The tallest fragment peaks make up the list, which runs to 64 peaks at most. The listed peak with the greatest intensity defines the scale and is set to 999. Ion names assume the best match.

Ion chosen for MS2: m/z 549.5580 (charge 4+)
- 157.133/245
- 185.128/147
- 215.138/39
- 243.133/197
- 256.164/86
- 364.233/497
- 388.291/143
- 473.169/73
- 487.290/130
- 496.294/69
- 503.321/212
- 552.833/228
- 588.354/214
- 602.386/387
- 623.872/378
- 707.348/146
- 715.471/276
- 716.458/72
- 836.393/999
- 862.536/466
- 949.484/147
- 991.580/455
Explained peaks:
ion	m/z
y3	388.291
y4	503.321
y5	602.386
y6	715.471
y7	862.536
y8	991.580
y8++	496.294
y9++	552.833
y10++	588.354
y11++	623.872
b3	364.233
b6	707.348
b7	836.393
b8	949.484
y8-H2O++	487.290
IA-CO internal	157.133
IA internal	185.128
EI-CO internal	215.138
EI internal	243.133
IAA internal	256.164
PMDE internal	473.169
Suggested sequence: LLHPMDEIAAIEFLVDKLK
Reliability: 0.99
Error: -1.9 ppm; Explained intensity: 99%; Protein match: Transcription termination factor Rho (rho, Q88CG7); Location: 386-404; Protein's organism: Pseudomonas putida; Neutral mass: 2194.203 Da; Stretches of unproven order: L1-H3, P4-D6, K17-K19

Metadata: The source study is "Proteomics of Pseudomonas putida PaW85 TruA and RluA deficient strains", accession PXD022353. Sample source (organism): Pseudomonas putida KT2440. Sample conditions: strain: PaW85 (KT2440 isogenic); material: whole cells; genotype: wild type; medium: M9 glucose + casamino acids; time: mid-log phase. Cleavage enzyme: trypsin. These spectra were measured on LTQ Orbitrap XL.